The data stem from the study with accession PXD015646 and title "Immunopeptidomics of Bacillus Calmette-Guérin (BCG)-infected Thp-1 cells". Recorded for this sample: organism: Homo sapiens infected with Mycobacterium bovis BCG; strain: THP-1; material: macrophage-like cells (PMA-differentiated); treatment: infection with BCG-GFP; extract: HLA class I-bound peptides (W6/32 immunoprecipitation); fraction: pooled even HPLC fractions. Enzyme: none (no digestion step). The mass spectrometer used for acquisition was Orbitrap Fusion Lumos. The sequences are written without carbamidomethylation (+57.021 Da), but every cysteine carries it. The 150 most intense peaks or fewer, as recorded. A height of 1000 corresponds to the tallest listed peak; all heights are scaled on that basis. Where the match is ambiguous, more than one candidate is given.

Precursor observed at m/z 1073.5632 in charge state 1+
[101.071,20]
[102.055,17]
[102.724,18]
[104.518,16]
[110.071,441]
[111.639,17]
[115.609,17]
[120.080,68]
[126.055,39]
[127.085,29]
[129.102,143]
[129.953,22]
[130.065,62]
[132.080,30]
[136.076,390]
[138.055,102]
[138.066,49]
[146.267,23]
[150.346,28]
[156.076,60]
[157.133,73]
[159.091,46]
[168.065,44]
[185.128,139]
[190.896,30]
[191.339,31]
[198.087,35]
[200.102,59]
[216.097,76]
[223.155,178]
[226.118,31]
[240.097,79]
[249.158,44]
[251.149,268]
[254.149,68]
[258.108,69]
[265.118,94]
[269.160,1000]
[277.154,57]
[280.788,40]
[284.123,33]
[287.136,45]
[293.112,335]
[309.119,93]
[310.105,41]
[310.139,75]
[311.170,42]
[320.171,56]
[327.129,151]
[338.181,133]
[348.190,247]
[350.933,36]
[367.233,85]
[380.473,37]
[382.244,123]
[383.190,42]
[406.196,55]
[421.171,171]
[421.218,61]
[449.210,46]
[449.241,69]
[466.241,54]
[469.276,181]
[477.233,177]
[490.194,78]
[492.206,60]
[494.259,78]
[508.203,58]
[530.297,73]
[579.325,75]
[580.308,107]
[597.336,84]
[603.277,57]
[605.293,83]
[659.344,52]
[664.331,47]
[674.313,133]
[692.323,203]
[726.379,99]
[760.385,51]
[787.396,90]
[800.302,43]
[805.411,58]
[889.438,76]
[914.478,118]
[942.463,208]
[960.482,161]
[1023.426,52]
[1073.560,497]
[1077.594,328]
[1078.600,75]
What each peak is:
101.071 immonium Q
102.055 immonium E
110.071 immonium H
136.076 immonium Y
157.133 a2
185.128 b2
198.087 int(QS-H2O)
216.097 int(QS)
240.097 int(EQ-H2O)
249.158 int(LY-CO)
251.149 y2-H2O
258.108 int(EQ)
265.118 int(YE-CO)
269.160 y2
277.154 int(LY)
293.112 int(YE)
320.171 int(SLH-H2O)
338.181 int(SLH)
348.190 b3
382.244 y3
406.196 int(LYE)
421.171 int(YEQ)
449.241 a4
466.241 int(QSLH)
469.276 y4
477.233 b4
508.203 int(YEQS)
579.325 y5-H2O
580.308 y5-NH3
597.336 y5
605.293 b5
664.331 a6
674.313 b6-H2O
692.323 b6
726.379 y6
787.396 b7-H2O
805.411 b7
889.438 y7
942.463 b8
1073.560 p
Top hit: ALYEQSLHI (very strong)
Mods: none
Elemental formula: C49H76N12O15
Mass error: +0.6 ppm
Explained intensity: 66%
Order taken from the database: A1-L2